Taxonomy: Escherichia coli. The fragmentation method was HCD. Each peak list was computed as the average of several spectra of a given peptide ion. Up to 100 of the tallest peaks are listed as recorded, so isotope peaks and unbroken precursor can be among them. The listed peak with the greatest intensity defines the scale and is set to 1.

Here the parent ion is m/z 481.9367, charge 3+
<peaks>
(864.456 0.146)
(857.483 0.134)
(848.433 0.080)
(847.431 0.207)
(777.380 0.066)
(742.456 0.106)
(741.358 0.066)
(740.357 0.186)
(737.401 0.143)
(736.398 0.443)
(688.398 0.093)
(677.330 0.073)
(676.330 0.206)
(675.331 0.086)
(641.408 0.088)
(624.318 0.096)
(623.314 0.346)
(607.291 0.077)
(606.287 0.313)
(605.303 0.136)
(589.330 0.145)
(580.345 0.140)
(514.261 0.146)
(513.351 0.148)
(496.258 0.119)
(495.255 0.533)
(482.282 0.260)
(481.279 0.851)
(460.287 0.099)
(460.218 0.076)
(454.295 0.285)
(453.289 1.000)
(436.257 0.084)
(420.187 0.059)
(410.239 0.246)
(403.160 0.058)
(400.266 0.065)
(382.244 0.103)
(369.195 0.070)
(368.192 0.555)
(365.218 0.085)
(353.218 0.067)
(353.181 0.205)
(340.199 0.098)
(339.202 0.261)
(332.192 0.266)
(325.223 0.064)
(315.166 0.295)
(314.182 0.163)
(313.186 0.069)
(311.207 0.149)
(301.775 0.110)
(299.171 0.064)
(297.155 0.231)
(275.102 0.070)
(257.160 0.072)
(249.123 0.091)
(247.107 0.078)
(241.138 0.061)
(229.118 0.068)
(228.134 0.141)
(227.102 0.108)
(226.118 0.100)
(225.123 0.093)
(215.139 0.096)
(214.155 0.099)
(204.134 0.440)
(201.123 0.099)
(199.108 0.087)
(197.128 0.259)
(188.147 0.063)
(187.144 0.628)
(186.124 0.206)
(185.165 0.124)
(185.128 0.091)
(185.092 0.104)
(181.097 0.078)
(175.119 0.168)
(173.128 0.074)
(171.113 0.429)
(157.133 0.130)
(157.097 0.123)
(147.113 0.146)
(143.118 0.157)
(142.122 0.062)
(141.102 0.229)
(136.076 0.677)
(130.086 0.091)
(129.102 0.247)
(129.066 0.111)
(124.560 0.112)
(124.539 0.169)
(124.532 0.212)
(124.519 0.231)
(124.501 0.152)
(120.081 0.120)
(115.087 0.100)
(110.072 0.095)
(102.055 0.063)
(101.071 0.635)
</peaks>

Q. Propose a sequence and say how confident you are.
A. IGAPAAVQIQYQGK
Certainty: 0.99
Other candidates: -

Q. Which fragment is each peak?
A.
101.071  Imm-Q
129.102  y1-H2O
130.086  y1-NH3
136.076  Imm-Y
143.118  a2
147.113  y1
171.113  b2
186.124  y2-H2O
204.134  y2
214.155  a3
226.118  int. GAP
297.155  int. GAPA
299.171  int. AVQ
311.207  a4
314.182  y3-H2O
315.166  y3-NH3
332.192  y3
339.202  b4
382.244  a5
410.239  b5
420.187  int. QYQ
495.255  y4
496.258  y4 isotope
580.345  b7
606.287  y5-NH3
607.291  y5-NH3 isotope
623.314  y5
624.318  y5 isotope
736.398  y6
737.401  y6 isotope
847.431  y7-NH3
848.433  y7-NH3 isotope
864.456  y7

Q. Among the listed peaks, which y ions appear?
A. y1, y2, y3, y4, y5, y6 and y7.

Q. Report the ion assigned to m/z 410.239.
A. At m/z 410.239 the ion is b5, which denotes the first 5 residues (IGAPA), charge 1+.

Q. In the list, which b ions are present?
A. b2, b4, b5 and b7.